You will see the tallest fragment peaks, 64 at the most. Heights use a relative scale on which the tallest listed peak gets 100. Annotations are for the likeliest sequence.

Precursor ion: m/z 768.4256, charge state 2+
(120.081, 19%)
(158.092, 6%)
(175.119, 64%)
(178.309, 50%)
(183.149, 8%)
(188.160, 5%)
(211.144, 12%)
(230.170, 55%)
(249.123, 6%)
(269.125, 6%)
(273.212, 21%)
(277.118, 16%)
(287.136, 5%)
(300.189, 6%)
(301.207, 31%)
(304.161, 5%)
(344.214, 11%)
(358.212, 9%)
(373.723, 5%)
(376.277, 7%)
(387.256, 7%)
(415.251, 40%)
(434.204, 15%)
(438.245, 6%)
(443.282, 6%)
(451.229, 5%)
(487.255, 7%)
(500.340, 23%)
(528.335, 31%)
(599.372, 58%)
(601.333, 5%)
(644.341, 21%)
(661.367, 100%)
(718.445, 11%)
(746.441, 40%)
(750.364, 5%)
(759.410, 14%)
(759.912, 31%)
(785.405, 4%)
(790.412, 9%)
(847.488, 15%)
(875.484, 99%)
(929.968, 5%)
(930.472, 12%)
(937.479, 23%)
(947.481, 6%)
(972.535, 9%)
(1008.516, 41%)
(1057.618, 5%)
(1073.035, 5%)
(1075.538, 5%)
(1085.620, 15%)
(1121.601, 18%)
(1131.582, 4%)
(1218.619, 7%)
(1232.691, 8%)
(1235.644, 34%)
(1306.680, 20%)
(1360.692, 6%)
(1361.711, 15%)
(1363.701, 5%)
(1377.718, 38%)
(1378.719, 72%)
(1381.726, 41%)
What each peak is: y_1 +R (175.119), y_2 +E (304.161), y_3 +F (451.229), y_5 +PL (661.367), y_6 +E (790.412), y_7 +F (937.479), y_8 +A (1008.516), y_9 +L (1121.601), y_10 +N (1235.644), b_1 +[+229.1629]-A (301.207), b_2 +N (415.251), b_3 +L (528.335), b_4 +A (599.372), b_5 +F (746.441), b_6 +E (875.484), b_7 +P (972.535), b_8 +L (1085.620), b_9 +F (1232.691), y_1-NH3 (158.092), y_2-NH3 (287.136), y_3-NH3 (434.204), y_5-NH3 (644.341), y_10-NH3 (1218.619), a_1 (273.212), a_2 (387.256), a_3 (500.340), a_5 (718.445), a_6 (847.488), a_8 (1057.618), parent-NH3++ (759.912), int. PL-CO (183.149), int. PL (211.144), int. FE-CO (249.123), int. FE (277.118), int. PLF (358.212), int. FEPL (487.255), imm. F (120.081), intact tag (230.170)
ID: [+229.1629]-ANLAFEPLFER
Reliability: 99%
Modifications: a TMT 6/10/11-plex tag on the N-terminus; Elemental formula: C69[13C]4H111N16[15N]O19; Error: +1.3 ppm; Bonds covered: 10 of 10; Observed mass: 1534.837 Da

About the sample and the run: The sample is from Arabidopsis thaliana. The sample: strain: Col-4; material: seedlings; genotype: wild type; medium: half-strength Murashige and Skoog, 1% sucrose, agar; fraction: 5. Proteins were subjected to digestion with trypsin. Fragmentation was carried out by HCD, with Orbitrap Fusion Lumos as the instrument.